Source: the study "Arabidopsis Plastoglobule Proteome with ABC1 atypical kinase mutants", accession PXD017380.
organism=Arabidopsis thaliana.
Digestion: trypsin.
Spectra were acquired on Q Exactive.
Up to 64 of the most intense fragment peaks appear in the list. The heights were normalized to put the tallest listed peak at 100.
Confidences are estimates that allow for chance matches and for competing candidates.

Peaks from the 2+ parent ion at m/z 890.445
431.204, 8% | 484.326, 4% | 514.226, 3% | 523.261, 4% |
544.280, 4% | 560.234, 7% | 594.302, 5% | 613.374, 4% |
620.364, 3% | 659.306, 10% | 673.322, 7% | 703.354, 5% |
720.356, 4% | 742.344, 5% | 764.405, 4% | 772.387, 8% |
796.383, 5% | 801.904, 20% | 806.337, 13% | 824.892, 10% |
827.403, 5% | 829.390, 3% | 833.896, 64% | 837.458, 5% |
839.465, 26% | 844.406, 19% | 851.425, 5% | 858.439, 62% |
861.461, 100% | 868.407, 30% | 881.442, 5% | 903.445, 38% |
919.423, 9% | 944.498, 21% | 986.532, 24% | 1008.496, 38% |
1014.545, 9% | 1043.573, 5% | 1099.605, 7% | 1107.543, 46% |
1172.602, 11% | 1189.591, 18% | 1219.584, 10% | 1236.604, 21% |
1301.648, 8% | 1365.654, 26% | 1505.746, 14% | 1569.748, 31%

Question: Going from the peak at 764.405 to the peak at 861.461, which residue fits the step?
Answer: The residue matching the gap of 97.056 is proline (P), residue mass 97.053.

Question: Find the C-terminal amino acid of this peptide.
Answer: It is arginine (R).

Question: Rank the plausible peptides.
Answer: IPGFEEVM(ox)PGLNFGTR - 99%

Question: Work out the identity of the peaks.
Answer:
- b5, 544.280
- PGFEE internal, 560.234
- y5, 594.302
- PGFEEV internal, 659.306
- b6, 673.322
- y7, 764.405
- b7, 772.387
- y15-CH4SO++, 801.904
- y15-H2O++, 824.892
- y15++, 833.896
- parent-CH4SO++, 858.439
- y8, 861.461
- parent-H2O++, 881.442
- b8, 919.423
- y9-CH4SO, 944.498
- y9, 1008.496
- y11-CH4SO, 1172.602
- y11-NH3, 1219.584
- y11, 1236.604
- y12-CH4SO, 1301.648
- y12, 1365.654
- y14-CH4SO, 1505.746
- y14, 1569.748